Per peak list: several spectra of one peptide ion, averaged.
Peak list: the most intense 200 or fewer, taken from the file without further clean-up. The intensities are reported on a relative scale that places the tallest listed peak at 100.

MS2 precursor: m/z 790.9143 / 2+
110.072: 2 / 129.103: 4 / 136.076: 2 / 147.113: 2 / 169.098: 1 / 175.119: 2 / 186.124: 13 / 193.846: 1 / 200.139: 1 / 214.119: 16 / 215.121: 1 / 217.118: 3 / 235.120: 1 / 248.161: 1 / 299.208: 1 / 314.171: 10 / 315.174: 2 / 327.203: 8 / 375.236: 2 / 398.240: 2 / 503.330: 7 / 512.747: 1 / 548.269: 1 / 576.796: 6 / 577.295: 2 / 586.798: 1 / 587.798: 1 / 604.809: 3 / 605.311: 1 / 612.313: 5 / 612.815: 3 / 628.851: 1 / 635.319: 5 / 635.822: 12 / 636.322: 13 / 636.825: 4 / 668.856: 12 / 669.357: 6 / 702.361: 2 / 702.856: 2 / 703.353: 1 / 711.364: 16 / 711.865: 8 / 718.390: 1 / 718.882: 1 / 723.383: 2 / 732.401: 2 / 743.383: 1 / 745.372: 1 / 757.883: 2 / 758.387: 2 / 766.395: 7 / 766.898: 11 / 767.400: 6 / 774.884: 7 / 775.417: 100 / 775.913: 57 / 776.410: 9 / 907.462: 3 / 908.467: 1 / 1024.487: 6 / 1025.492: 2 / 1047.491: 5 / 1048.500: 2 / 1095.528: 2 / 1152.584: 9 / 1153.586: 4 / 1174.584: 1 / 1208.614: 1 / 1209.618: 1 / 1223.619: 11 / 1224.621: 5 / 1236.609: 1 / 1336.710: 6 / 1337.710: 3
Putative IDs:
- NVLAKC[+57.0215]YGGDISRK [highly likely, 90%]
Mods: carbamidomethylation on C6
Monoisotopic mass: 1579.8141 Da
Intensity explained: 13%
Bonds covered: 6 of 13
From protein: Elongation factor 4 (lepA, P60785)
Species: Escherichia coli
Order taken from the database: N1-V2, K5-Y7, G8-D10, I11-R13
Peak annotations:
m/z 214.119: b2
m/z 186.124: a2
m/z 327.203: b3
m/z 503.330: y4
m/z 129.103: y1-H2O
m/z 732.401: y7
m/z 398.240: b4
m/z 147.113: y1
m/z 136.076: immonium Y
m/z 1236.609: y11-H2O
m/z 299.208: a3
m/z 215.121: b2+i

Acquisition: Origin (species): Escherichia coli. How were the ions fragmented? By HCD.